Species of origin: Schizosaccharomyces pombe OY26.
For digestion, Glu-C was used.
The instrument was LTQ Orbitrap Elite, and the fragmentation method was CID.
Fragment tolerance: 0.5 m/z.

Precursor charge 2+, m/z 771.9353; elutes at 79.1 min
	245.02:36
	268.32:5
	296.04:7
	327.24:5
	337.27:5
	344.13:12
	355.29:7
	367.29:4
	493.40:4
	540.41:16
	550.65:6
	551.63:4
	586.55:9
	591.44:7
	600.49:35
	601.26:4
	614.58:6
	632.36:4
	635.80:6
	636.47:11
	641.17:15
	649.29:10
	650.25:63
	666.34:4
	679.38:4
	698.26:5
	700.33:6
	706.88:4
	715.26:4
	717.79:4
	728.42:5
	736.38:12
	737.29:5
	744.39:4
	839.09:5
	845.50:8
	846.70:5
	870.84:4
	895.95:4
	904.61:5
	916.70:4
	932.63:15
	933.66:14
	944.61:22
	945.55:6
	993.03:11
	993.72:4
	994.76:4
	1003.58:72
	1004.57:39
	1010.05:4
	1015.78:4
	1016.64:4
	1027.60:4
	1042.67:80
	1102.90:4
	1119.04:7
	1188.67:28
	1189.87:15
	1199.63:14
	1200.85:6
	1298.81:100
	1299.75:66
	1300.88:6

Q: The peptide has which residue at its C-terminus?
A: Glutamate, symbol E.

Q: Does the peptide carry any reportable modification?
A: Modifications to report: none.

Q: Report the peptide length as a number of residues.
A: 15 residues in total.

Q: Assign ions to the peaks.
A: 245.02 = y2 +PE; 344.13 = y3 +V; 540.41 = y5 +PV; 1188.67 = y11; 355.29 = b4; 736.38 = b7 +PQR; 904.61 = b9 +PA; 1003.58 = b10 +V; 1199.63 = b12 +PV; 600.49 = b12^2; 1298.81 = b13 +V; 650.25 = b13^2; 337.27 = b4-H2O; 327.24 = a4; 737.29 = b7+i; 1004.57 = b10+i; 1189.87 = y11+i; 1299.75 = b13+i

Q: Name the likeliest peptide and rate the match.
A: APSVPQRPAVPVVPE
P(correct): 99%

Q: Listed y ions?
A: y2, y3, y5 and y11.

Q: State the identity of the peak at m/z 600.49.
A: At m/z 600.49 the ion is b12^2, which denotes the first 12 residues (APSVPQRPAVPV), charge 2+.